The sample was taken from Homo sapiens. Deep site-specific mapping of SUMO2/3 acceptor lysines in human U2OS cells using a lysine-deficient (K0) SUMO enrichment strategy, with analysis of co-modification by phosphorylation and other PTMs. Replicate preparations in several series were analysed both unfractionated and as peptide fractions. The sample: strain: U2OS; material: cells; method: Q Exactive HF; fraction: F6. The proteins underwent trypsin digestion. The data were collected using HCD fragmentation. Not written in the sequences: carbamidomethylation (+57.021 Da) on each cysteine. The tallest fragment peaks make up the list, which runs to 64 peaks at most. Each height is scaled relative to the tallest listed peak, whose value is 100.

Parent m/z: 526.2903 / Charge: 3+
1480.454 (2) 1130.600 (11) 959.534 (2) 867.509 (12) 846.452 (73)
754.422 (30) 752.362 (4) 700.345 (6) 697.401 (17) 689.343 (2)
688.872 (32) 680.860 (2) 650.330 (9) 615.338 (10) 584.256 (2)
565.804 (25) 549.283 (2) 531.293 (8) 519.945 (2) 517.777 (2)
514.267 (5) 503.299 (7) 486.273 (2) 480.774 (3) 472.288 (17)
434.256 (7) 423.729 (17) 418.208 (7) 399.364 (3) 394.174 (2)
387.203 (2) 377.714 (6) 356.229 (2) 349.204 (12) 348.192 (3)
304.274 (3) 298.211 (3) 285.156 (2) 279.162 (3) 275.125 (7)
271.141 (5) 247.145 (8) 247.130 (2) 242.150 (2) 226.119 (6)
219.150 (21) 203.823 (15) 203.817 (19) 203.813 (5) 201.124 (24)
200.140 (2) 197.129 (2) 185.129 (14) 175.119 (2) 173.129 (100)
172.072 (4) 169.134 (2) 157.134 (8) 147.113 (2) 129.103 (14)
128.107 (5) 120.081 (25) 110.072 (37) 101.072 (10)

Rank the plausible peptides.
1. TVFVGNLPVTCNKK, probability 0.99

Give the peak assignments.
a2 173.13, y7 846.45, y12 2+ 688.87, F immonium 120.08, y10 2+ 565.80, b2 201.12, internal VF-CO 219.15, y7 2+ 423.73, y1-H2O 129.10, y10 1130.60, y11 2+ 615.34, y5 650.33, internal VF 247.15, internal FVGN 418.21, internal PVTCNK 700.35, internal VGN 271.14, internal GN 172.07, b3 348.19, y1 147.11, y4 549.28, internal GNL 285.16, internal PV-CO 169.13, y8 959.53, b5-H2O 486.27, internal PV 197.13
Further peaks fit a co-eluting peptide: LALGPQPSLR (2+), giving y1 175.12, b2 185.13, b3 298.21, y4 472.29, y6 697.40, y7 754.42, y8 867.51